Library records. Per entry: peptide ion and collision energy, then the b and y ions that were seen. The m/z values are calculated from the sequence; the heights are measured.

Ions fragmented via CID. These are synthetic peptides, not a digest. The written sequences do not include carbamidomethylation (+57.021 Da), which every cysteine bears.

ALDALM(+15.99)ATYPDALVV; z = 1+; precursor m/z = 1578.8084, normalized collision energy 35
{484.2766, 1%}[b5]  {516.3028, 1%}[y5]  {613.3555, 13%}[y6]  {631.3120, 3%}[b6]  {702.3491, 5%}[b7]
{776.4189, 14%}[y7]  {803.3968, 7%}[b8]  {877.4666, 15%}[y8]  {948.5037, 100%}[y9]  {966.4601, 57%}[b9]
{1063.5128, 2%}[b10]  {1095.5391, 4%}[y10]  {1178.5398, 6%}[b11]  {1208.6232, 1%}[y11]  {1249.5769, 21%}[b12]
{1279.6603, 2%}[y12]  {1362.6610, 36%}[b13]  {1394.6873, 1%}[y13]  {1461.7294, 56%}[b14]  {1507.7712, 1%}[y14]

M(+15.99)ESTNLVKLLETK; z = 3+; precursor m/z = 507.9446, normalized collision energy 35
{147.1128, 1%}[y1]  {189.1052, 1%}[y3++]  {248.1605, 55%}[y2]  {277.0853, 14%}[b2]  {302.1892, 2%}[y5++]
{364.1173, 4%}[b3]  {366.2367, 18%}[y6++]  {377.2031, 10%}[y3]  {415.7709, 20%}[y7++]  {460.2313, 15%}[b8++]
{465.1650, 14%}[b4]  {472.3130, 13%}[y8++]  {490.2871, 34%}[y4]  {516.7733, 8%}[b9++]  {529.3344, 5%}[y9++]
{573.3154, 7%}[b10++]  {579.2079, 3%}[b5]  {579.8583, 22%}[y10++]  {603.3712, 13%}[y5]  {623.3743, 100%}[y11++]
{637.8367, 25%}[b11++]  {687.8956, 21%}[y12++]  {688.3605, 31%}[b12++]  {692.2920, 12%}[b6]  {731.4662, 13%}[y6]
{791.3604, 12%}[b7]  {830.5346, 3%}[y7]  {919.4553, 1%}[b8]  {943.6187, 1%}[y8]  {1032.5394, 1%}[b9]
{1057.6616, 1%}[y9]  {1145.6234, 1%}[b10]  {1245.7413, 1%}[y11]  {1274.6660, 1%}[b11]

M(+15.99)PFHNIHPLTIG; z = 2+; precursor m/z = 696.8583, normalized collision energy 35
{245.0954, 9%}[b2]  {392.1638, 8%}[b3]  {403.2551, 3%}[y4]  {447.2080, 4%}[b7++]  {495.7343, 10%}[b8++]
{500.3079, 65%}[y5]  {501.2800, 6%}[y9++]  {529.2228, 16%}[b4]  {552.2764, 43%}[b9++]  {574.8142, 16%}[y10++]
{602.8002, 50%}[b10++]  {623.3406, 11%}[y11++]  {637.3668, 17%}[y6]  {643.2657, 14%}[b5]  {659.3423, 100%}[b11++]
{750.4509, 2%}[y7]  {756.3497, 14%}[b6]  {864.4938, 12%}[y8]  {893.4087, 74%}[b7]  {990.4614, 2%}[b8]
{1001.5527, 21%}[y9]  {1103.5455, 9%}[b9]  {1148.6211, 4%}[y10]  {1204.5931, 1%}[b10]  {1245.6738, 3%}[y11]

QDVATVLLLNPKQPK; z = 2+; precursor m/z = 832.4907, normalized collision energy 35
{244.0928, 3%}[b2]  {244.1656, 3%}[y2]  {343.1612, 2%}[b3]  {372.2242, 2%}[y3]  {414.1983, 1%}[b4]
{469.2951, 1%}[y8++]  {500.3191, 2%}[y4]  {515.2460, 1%}[b5]  {575.3713, 1%}[y10++]  {597.3719, 11%}[y5]
{614.3144, 2%}[b6]  {646.8823, 1%}[b12++]  {661.4138, 2%}[y12++]  {710.9116, 100%}[b13++]  {710.9479, 100%}[y13++]
{711.4148, 100%}[y6]  {727.3985, 2%}[b7]  {759.4379, 3%}[b14++]  {768.4614, 2%}[y14++]  {824.4988, 14%}[y7]
{840.4825, 1%}[b8]  {937.5829, 10%}[y8]  {953.5666, 2%}[b9]  {1050.6670, 14%}[y9]  {1067.6095, 3%}[b10]
{1149.7354, 3%}[y10]  {1164.6624, 1%}[b11]  {1250.7831, 4%}[y11]  {1292.7573, 2%}[b12]  {1321.8202, 4%}[y12]
{1420.8158, 13%}[b13]  {1420.8887, 13%}[y13]  {1517.8687, 1%}[b14]  {1535.9155, 1%}[y14]

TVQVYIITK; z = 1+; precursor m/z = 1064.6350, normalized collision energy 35
{329.1819, 20%}[b3]  {361.2445, 15%}[y3]  {428.2504, 34%}[b4]  {474.3286, 54%}[y4]  {591.3137, 74%}[b5]
{637.3920, 65%}[y5]  {704.3978, 100%}[b6]  {736.4603, 38%}[y6]  {817.4818, 41%}[b7]  {864.5189, 29%}[y7]
{918.5295, 37%}[b8]  {963.5873, 2%}[y8]

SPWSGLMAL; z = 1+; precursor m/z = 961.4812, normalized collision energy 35
{334.1795, 2%}[y3]  {371.1714, 8%}[b3]  {458.2034, 5%}[b4]  {504.2850, 1%}[y5]  {515.2249, 5%}[b5]
{591.3171, 9%}[y6]  {628.3090, 19%}[b6]  {759.3494, 39%}[b7]  {777.3964, 6%}[y7]  {830.3865, 100%}[b8]
{874.4492, 2%}[y8]

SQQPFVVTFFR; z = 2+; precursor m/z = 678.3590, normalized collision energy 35
{216.0979, 7%}[b2]  {322.1874, 3%}[y2]  {335.1896, 1%}[y5++]  {344.1565, 15%}[b3]  {441.2092, 1%}[b4]
{458.2580, 1%}[y7++]  {469.2558, 4%}[y3]  {570.3035, 39%}[y4]  {570.8137, 39%}[y9++]  {588.2776, 3%}[b5]
{634.8430, 1%}[y10++]  {669.3719, 39%}[y5]  {687.3461, 5%}[b6]  {768.4403, 6%}[y6]  {786.4145, 11%}[b7]
{887.4622, 3%}[b8]  {915.5087, 2%}[y7]  {1012.5615, 100%}[y8]  {1034.5305, 3%}[b9]  {1140.6200, 26%}[y9]
{1181.5990, 1%}[b10]  {1268.6786, 1%}[y10]

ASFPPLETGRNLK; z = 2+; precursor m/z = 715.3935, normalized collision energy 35
{260.1969, 1%}[y2]  {306.1448, 1%}[b3]  {374.2398, 1%}[y3]  {403.1976, 1%}[b4]  {409.2299, 1%}[y7++]
{465.7720, 1%}[y8++]  {514.2984, 6%}[y9++]  {530.3409, 1%}[y4]  {562.8248, 100%}[y10++]  {587.3624, 5%}[y5]
{613.3344, 2%}[b6]  {636.3589, 21%}[y11++]  {642.3408, 3%}[b12++]  {679.8750, 2%}[y12++]  {688.4100, 9%}[y6]
{742.3770, 2%}[b7]  {817.4526, 4%}[y7]  {843.4247, 2%}[b8]  {900.4462, 1%}[b9]  {930.5367, 1%}[y8]
{1027.5895, 14%}[y9]  {1056.5472, 1%}[b10]  {1124.6422, 10%}[y10]  {1170.5902, 1%}[b11]  {1271.7107, 1%}[y11]
{1283.6743, 6%}[b12]

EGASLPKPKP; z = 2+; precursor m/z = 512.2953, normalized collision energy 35
{187.0713, 3%}[b2]  {244.1656, 1%}[y2]  {258.1085, 4%}[b3]  {283.6867, 1%}[y5++]  {341.2183, 13%}[y3]
{342.1898, 2%}[b7++]  {345.1405, 2%}[b4]  {383.7447, 4%}[y7++]  {419.2633, 6%}[y8++]  {447.7740, 11%}[y9++]
{454.7636, 12%}[b9++]  {458.2245, 13%}[b5]  {469.3133, 4%}[y4]  {555.2773, 1%}[b6]  {566.3661, 100%}[y5]
{679.4501, 13%}[y6]  {683.3723, 6%}[b7]  {766.4822, 20%}[y7]  {780.4250, 2%}[b8]  {837.5193, 2%}[y8]
{894.5407, 1%}[y9]  {908.5200, 66%}[b9]

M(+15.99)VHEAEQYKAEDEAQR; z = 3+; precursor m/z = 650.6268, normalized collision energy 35
{247.1111, 4%}[b2]  {252.1323, 1%}[y4++]  {257.1099, 1%}[b4++]  {303.1775, 2%}[y2]  {357.1498, 1%}[b6++]
{374.1670, 10%}[y6++]  {374.2146, 10%}[y3]  {384.1700, 6%}[b3]  {409.6856, 2%}[y7++]  {421.1791, 3%}[b7++]
{473.7331, 10%}[y8++]  {502.7108, 1%}[b8++]  {503.2572, 40%}[y4]  {513.2126, 8%}[b4]  {555.2647, 10%}[y9++]
{566.7582, 4%}[b9++]  {584.2497, 5%}[b5]  {602.2768, 20%}[b10++]  {618.2842, 32%}[y5]  {619.2940, 23%}[y10++]
{666.7981, 8%}[b11++]  {683.8153, 5%}[y11++]  {713.2923, 12%}[b6]  {719.3339, 27%}[y12++]  {724.3115, 41%}[b12++]
{747.3268, 32%}[y6]  {783.8552, 43%}[y13++]  {788.8328, 2%}[b13++]  {818.3639, 80%}[y7]  {824.3514, 3%}[b14++]
{841.3509, 20%}[b7]  {852.3846, 100%}[y14++]  {888.3807, 4%}[b15++]  {901.9188, 5%}[y15++]  {946.4589, 10%}[y8]
{1004.4142, 32%}[b8]  {1109.5222, 2%}[y9]  {1132.5092, 3%}[b9]  {1203.5463, 1%}[b10]  {1237.5808, 1%}[y10]
{1332.5889, 1%}[b11]  {1366.6233, 1%}[y11]  {1437.6605, 1%}[y12]  {1447.6158, 1%}[b12]  {1576.6584, 1%}[b13]

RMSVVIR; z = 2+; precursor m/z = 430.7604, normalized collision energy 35
{175.1190, 52%}[y1]  {237.6283, 1%}[b4++]  {287.1625, 1%}[b5++]  {287.1896, 1%}[y5++]  {288.1489, 6%}[b2]
{288.2030, 6%}[y2]  {343.7045, 1%}[b6++]  {375.1809, 3%}[b3]  {387.2714, 5%}[y3]  {474.2493, 11%}[b4]
{486.3398, 5%}[y4]  {573.3177, 100%}[b5]  {573.3719, 100%}[y5]  {686.4018, 87%}[b6]  {704.4124, 45%}[y6]

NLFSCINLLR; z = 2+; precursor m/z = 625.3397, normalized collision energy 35
{175.1190, 1%}[y1]  {228.1343, 18%}[b2]  {288.2030, 11%}[y2]  {375.2027, 38%}[b3]  {394.7260, 1%}[y6++]
{401.2871, 11%}[y3]  {438.2420, 1%}[y7++]  {462.2347, 9%}[b4]  {511.7762, 33%}[y8++]  {515.3300, 38%}[y4]
{568.3182, 10%}[y9++]  {628.4141, 1%}[y5]  {735.3494, 16%}[b6]  {788.4447, 27%}[y6]  {849.3923, 5%}[b7]
{875.4767, 89%}[y7]  {962.4764, 9%}[b8]  {1022.5452, 100%}[y8]  {1075.5604, 7%}[b9]

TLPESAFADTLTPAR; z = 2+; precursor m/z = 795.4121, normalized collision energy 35
{312.1918, 1%}[b3]  {343.2088, 11%}[y3]  {387.2112, 1%}[y7++]  {422.7298, 1%}[y8++]  {441.2344, 1%}[b4]
{444.2565, 15%}[y4]  {496.2640, 1%}[y9++]  {528.2664, 1%}[b5]  {557.3406, 2%}[y5]  {575.2986, 1%}[y11++]
{599.3035, 2%}[b6]  {658.3882, 3%}[y6]  {688.3463, 100%}[y13++]  {746.3719, 3%}[b7]  {773.4152, 6%}[y7]
{817.4091, 2%}[b8]  {844.4523, 5%}[y8]  {932.4360, 3%}[b9]  {991.5208, 7%}[y9]  {1033.4836, 3%}[b10]
{1062.5579, 1%}[y10]  {1146.5677, 8%}[b11]  {1149.5898, 2%}[y11]  {1247.6154, 8%}[b12]  {1278.6324, 1%}[y12]
{1344.6682, 1%}[b13]  {1375.6852, 3%}[y13]  {1415.7053, 1%}[b14]